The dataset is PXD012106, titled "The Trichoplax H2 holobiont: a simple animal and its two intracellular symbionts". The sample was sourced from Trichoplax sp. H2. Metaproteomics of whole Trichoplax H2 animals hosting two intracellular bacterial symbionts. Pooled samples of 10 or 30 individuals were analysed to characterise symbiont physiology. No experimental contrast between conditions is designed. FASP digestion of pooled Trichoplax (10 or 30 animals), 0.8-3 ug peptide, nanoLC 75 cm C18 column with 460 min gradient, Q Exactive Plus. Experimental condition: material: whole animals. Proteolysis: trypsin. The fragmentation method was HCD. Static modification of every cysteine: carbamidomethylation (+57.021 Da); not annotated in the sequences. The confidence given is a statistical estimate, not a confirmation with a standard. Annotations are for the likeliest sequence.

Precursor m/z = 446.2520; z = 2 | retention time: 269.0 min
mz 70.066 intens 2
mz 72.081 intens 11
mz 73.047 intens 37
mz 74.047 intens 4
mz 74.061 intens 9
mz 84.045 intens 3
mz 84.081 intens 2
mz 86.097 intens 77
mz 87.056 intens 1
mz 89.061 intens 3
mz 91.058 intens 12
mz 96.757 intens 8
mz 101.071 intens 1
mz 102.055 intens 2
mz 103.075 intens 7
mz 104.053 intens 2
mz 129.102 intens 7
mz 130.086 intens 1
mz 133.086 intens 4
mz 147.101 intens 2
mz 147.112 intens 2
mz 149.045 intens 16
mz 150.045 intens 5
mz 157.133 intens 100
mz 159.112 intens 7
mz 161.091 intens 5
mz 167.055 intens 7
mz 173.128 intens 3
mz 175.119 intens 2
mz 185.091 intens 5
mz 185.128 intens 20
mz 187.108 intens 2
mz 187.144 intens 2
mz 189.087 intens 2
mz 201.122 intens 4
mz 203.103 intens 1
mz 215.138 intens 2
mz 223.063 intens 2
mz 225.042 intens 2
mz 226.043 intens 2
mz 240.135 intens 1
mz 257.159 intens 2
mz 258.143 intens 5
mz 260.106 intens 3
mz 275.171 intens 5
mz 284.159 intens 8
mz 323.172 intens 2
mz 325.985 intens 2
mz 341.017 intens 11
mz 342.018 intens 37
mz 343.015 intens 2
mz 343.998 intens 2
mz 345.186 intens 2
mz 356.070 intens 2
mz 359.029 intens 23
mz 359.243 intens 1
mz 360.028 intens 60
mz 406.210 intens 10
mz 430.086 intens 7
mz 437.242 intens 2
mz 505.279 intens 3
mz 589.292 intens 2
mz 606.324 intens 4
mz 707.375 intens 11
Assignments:
| m/z | ion |
|---|---|
| 147.112 | y1 |
| 275.171 | y2 |
| 406.210 | y3 |
| 505.279 | y4 |
| 606.324 | y5 |
| 707.375 | y6 |
| 185.128 | b2 |
| 129.102 | y1-H2O |
| 130.086 | y1-NH3 |
| 257.159 | y2-H2O |
| 258.143 | y2-NH3 |
| 345.186 | y6-H2O++ |
| 157.133 | a2 |
| 437.242 | precursor-H2O++ |
| 173.128 | internal TV-CO |
| 185.091 | internal TT-H2O |
| 187.144 | internal IT-CO |
| 201.122 | internal TV |
| 203.103 | internal TT |
| 215.138 | internal IT |
| 260.106 | internal MQ |
| 72.081 | V immonium |
| 74.061 | T immonium |
| 84.045 | Q-NH3 immonium |
| 84.081 | K-NH3 immonium |
| 86.097 | L/I immonium |
| 101.071 | Q immonium |
| 104.053 | M immonium |
Candidates, best first:
1. AITTVMQK - almost certain, 99%
Mods: none | Calculated monoisotopic mass: 890.4895 Da | Mass error: -0.1 ppm | Share of listed intensity explained: 50% | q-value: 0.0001 | From protein: glutamate carboxypeptidase II (TRIADDRAFT_64334, B3SAI0) | Position in protein: 330-337 | Neutral mass: 890.489 Da